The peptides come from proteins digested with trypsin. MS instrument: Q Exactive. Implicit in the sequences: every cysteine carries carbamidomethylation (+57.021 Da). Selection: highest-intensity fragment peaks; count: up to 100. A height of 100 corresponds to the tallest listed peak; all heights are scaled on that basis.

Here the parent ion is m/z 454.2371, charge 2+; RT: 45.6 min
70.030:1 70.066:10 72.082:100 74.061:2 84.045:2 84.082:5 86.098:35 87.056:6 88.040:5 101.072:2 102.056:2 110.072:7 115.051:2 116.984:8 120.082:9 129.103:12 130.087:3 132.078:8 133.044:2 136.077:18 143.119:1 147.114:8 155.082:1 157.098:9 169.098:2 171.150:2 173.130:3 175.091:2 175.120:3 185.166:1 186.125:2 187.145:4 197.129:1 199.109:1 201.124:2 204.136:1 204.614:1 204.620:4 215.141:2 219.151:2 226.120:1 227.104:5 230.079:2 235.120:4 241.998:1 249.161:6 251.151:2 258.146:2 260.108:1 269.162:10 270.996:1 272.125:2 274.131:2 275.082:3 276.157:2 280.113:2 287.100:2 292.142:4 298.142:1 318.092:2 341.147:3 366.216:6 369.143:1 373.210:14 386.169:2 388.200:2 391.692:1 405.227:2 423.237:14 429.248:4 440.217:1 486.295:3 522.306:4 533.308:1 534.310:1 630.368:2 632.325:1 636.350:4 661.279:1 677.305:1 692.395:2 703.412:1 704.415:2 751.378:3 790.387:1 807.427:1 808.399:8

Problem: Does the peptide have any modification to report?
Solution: No, there is none to report.

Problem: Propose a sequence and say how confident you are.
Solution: VGDNVGPHL
Confidence: confident

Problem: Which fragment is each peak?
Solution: 269.162: y2; 366.216: y3; 423.237: y4; 522.306: y5; 636.350: y6; 751.378: y7; 808.399: y8; 157.098: b2; 272.125: b3; 386.169: b4; 251.151: y2-H2O; 405.227: y4-H2O; 790.387: y8-H2O; 369.143: b4-NH3; 129.103: a2; 155.082: int. GP; 230.079: int. DN; 235.120: int. PH; 287.100: int. GDN; 292.142: int. GPH; 70.066: Imm-P; 72.082: Imm-V; 86.098: Imm-L/I; 87.056: Imm-N; 88.040: Imm-D; 110.072: Imm-H

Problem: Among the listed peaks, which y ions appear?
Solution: y2, y3, y4, y5, y6, y7 and y8.

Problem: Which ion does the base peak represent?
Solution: mz=72.082; ion=Imm-V; description=the immonium ion of valine